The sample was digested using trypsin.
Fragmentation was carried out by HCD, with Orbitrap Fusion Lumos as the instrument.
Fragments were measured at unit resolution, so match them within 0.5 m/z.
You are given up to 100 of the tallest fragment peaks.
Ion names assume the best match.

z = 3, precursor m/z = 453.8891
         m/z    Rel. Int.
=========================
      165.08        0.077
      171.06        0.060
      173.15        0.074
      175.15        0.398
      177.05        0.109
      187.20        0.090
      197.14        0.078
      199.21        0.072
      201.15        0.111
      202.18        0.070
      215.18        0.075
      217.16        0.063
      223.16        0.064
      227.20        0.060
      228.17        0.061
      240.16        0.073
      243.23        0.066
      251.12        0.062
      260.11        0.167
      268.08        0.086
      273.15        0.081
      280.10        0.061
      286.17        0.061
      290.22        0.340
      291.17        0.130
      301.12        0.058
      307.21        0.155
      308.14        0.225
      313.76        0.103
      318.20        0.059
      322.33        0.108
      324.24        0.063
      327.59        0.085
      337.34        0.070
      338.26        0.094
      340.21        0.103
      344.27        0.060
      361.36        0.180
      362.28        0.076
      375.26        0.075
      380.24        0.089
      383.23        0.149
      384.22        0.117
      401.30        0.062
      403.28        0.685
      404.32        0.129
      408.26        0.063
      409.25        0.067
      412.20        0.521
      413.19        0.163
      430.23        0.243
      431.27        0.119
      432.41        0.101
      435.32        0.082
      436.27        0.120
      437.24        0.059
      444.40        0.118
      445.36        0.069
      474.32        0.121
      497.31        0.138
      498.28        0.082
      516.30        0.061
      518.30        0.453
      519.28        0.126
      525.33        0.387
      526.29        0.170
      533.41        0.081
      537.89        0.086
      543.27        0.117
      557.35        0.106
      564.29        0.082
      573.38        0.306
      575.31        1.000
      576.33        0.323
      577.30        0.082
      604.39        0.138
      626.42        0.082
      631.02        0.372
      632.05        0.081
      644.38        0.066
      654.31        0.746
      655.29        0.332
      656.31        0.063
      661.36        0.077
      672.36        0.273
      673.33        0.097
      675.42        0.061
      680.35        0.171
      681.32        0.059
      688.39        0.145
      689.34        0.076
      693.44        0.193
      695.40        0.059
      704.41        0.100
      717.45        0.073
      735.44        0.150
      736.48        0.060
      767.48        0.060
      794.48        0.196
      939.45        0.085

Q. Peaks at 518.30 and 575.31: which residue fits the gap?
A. The separation is 57.01, consistent with glycine (G) at residue mass 57.02.

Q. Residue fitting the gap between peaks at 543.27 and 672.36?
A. Observed difference: 129.09. Matching residue: glutamate (E). Residue mass: 129.04.

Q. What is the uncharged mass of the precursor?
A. 1358.645 Da, which is the difference m/z − 1.00728 multiplied by 3.

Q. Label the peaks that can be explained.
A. 175.15 is y1 +R; 290.22 is y2 +D; 403.28 is y3 +L; 518.30 is y4 +D; 575.31 is y5 +G; 688.39 is y6 +L; 409.25 is y7^2+ +E; 430.23 is b3 +EYH; 543.27 is b4 +I; 672.36 is b5 +E; 273.15 is y2-17; 412.20 is b3-18; 654.31 is b5-18; 939.45 is b8-18; 525.33 is b4-18 or y9-18^2+; 404.32 is y3 13C; 413.19 is b3-18 13C; 519.28 is y4 13C; 576.33 is y5 13C; 655.29 is b5-18 13C; 673.33 is b5 13C; 689.34 is y6 13C

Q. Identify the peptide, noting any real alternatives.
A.
1. EYHIELGDLDR	99%

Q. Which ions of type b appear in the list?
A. b3, b4 and b5.

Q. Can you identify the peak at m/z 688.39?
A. m/z 688.39 = y6; the last 6 residues (LGDLDR), charge 1+.